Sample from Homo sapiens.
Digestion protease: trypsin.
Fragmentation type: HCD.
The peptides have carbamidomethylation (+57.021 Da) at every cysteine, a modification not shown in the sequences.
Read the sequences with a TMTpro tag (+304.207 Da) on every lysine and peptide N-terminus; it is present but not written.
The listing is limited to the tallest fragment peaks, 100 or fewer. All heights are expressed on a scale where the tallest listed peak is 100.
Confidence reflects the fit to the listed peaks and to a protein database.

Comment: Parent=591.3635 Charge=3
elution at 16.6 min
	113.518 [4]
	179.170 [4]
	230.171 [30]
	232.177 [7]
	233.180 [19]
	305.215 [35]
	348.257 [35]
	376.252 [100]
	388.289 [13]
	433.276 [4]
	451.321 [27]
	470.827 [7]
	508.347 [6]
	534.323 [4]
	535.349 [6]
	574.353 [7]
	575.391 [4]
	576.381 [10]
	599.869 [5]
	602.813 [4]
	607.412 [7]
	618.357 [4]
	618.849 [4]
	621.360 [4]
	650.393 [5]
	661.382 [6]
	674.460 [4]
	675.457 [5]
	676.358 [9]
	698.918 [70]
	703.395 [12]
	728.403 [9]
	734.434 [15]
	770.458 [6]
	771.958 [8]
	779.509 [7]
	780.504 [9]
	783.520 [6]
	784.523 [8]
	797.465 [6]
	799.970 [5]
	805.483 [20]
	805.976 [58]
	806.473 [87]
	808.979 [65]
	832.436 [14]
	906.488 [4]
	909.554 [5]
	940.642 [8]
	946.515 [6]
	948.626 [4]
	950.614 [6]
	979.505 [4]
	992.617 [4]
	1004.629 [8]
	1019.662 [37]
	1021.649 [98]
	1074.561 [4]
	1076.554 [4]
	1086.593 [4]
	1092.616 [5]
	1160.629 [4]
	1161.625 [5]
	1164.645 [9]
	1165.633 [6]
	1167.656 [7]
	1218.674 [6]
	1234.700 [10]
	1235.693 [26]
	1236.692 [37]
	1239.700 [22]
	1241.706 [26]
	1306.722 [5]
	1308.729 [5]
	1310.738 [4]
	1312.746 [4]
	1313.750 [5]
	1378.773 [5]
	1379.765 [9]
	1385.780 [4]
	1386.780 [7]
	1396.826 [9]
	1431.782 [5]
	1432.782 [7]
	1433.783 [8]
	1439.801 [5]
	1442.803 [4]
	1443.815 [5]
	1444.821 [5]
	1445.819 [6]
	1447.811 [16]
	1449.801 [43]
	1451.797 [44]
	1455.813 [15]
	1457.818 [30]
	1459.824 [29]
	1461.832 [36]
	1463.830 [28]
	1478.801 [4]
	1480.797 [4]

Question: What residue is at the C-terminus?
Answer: Lysine, i.e. K.

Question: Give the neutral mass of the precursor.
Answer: The neutral mass is 1771.069 Da, from (m/z − 1.00728) × 3.

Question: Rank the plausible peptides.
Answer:
  APTEEGKK | 0.99

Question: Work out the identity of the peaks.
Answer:
305.215	tag ion
348.257	a(1)
376.252	b(1)
451.321	y(1)
470.827	y(3) 2+
535.349	y(4) 2+
574.353	b(3)
599.869	y(5) 2+
650.393	y(6) 2+
661.382	b(7) 2+
698.918	y(7) 2+
703.395	b(4)
832.436	b(5)
940.642	y(3)
946.515	PTEEGK internal
1396.826	y(7)

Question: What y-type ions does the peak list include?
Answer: y1, y3, y4, y5, y6 and y7.

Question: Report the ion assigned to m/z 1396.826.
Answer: At m/z 1396.826: y(7), corresponding to the last 7 residues (PTEEGKK), charge 1+.

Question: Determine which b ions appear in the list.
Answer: b1, b3, b4, b5 and b7.

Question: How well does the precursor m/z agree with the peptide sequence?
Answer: With a calculated m/z of 591.3627, the error comes to +1.4 ppm.